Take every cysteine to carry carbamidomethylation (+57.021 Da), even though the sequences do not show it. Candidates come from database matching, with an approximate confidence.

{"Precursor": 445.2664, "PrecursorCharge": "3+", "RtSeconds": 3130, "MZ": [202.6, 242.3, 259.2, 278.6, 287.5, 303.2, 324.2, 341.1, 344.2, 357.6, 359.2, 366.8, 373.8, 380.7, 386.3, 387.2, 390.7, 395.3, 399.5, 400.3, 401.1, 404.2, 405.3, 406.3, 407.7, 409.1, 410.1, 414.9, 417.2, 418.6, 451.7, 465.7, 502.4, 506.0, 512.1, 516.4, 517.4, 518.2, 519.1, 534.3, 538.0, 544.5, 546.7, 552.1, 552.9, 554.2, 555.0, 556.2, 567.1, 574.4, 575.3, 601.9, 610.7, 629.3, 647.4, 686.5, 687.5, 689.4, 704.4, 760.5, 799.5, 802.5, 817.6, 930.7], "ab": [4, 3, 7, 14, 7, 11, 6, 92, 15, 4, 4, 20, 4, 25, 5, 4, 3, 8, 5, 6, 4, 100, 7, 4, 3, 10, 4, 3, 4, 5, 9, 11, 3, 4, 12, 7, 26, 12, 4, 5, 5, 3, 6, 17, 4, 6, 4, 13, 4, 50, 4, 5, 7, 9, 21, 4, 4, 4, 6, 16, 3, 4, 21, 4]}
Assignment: LKYLELGITQR (confident)
Chemical formula: C61H104N16O17
Calculated mass: 1332.7765 Da
Share of listed intensity explained: 53%
Bond coverage: 6 of 10
Order not fixed by the main ion series: L1-K2, Y3-E5, Q10-R11
Fragment assignments:
m/z 303.2: y2
m/z 404.2: y3
m/z 517.4: y4
m/z 574.4: y5
m/z 687.5: y6
m/z 344.2: y6²⁺
m/z 242.3: b2
m/z 647.4: b5
m/z 324.2: b5²⁺
m/z 760.5: b6
m/z 380.7: b6²⁺
m/z 817.6: b7
m/z 930.7: b8
m/z 516.4: b9²⁺
m/z 386.3: y3-H2O
m/z 278.6: y5-H2O²⁺
m/z 629.3: b5-H2O
m/z 409.1: y7²⁺ or b7²⁺
m/z 465.7: b8²⁺ or y8²⁺
m/z 518.2: y4 13C
m/z 575.3: y5 13C

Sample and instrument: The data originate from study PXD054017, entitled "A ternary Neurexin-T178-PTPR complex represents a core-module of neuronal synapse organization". Species in the dataset: Mus musculus and Rattus norvegicus. Experimental condition: material: brain membrane fraction; treatment: affinity purification with anti-NXPH1; method: Orbitrap Elite, CID top10. Proteins were digested with trypsin. Fragmentation type: CID. The fragment scans are low resolution (about ±0.5 m/z).